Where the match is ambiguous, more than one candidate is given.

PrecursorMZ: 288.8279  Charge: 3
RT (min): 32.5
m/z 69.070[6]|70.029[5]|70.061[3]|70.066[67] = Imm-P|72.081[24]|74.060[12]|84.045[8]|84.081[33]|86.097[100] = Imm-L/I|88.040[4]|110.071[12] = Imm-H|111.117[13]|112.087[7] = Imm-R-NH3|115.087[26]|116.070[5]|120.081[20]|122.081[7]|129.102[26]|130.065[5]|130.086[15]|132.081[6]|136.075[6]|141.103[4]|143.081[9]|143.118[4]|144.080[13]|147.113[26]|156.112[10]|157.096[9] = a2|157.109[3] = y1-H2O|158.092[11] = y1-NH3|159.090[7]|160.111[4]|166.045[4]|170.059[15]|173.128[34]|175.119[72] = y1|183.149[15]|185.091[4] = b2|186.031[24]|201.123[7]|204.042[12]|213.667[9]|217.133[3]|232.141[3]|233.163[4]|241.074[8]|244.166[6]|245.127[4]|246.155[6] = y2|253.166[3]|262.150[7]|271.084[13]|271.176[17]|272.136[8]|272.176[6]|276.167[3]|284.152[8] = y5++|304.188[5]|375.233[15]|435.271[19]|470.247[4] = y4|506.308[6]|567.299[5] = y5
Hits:
1) SPLPSHAR, 0.98
Mods: none; Elemental formula: C37H61N13O11; Matched intensity: 36%; Stretches of unproven order: S1-P2, S5-H6

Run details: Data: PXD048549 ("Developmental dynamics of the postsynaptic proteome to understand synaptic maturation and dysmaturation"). Species listed for the study: Callithrix jacchus and Mus musculus. Conditions of this sample: health: normal; time: adult; extract: postsynaptic density fraction. enzyme=trypsin. Tandem mass spectra were obtained on Q Exactive HF-X by means of HCD fragmentation.